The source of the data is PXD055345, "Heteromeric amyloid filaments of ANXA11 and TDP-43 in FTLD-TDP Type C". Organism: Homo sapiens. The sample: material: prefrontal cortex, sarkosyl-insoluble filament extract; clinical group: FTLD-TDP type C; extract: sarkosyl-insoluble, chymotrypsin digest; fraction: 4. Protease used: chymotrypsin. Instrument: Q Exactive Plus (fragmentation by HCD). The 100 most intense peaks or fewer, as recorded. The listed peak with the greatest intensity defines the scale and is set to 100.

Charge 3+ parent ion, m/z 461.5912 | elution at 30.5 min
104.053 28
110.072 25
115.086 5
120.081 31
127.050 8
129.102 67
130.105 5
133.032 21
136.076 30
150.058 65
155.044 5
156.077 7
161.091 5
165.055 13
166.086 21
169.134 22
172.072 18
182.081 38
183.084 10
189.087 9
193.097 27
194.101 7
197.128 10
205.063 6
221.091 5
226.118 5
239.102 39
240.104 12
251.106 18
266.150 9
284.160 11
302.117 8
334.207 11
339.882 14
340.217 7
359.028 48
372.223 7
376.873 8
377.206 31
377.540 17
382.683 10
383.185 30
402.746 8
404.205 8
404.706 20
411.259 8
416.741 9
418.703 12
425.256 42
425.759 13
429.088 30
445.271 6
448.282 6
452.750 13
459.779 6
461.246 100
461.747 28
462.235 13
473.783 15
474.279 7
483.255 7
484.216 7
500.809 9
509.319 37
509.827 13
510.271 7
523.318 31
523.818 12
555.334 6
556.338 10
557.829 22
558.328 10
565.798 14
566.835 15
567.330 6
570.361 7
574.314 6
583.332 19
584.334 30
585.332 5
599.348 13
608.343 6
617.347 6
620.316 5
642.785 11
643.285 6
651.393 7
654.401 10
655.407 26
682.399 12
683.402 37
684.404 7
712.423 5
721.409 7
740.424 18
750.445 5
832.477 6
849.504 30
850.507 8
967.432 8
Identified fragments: 150.058 y(1) | 251.106 y(2) | 849.504 b(7) | 425.256 b(7)^2 | 473.783 b(8)^2 | 523.318 b(9)^2 | 566.835 b(10)^2 | 226.118 b(2)-NH3 | 832.477 b(7)-NH3 | 416.741 b(7)-NH3^2 | 557.829 b(10)-H2O^2 | 266.150 internal-PVS-H2O | 284.160 internal-PVS | 104.053 imm(M) | 110.072 imm(H) | 425.759 b(7)^2 isotope | 523.818 b(9)^2 isotope | 558.328 b(10)-H2O^2 isotope | 850.507 b(7) isotope
Assignment: KNLSRIHPVSTM (highly likely, 90%)
Mods: none | Molecular formula: C59H103N19O17S | Precursor error: +1.3 ppm | Source protein: L-lactate dehydrogenase B chain (LDHB, P07195) | Residues: 266-277 | Taxon: Homo sapiens | Residues the ladder does not order: K1-H7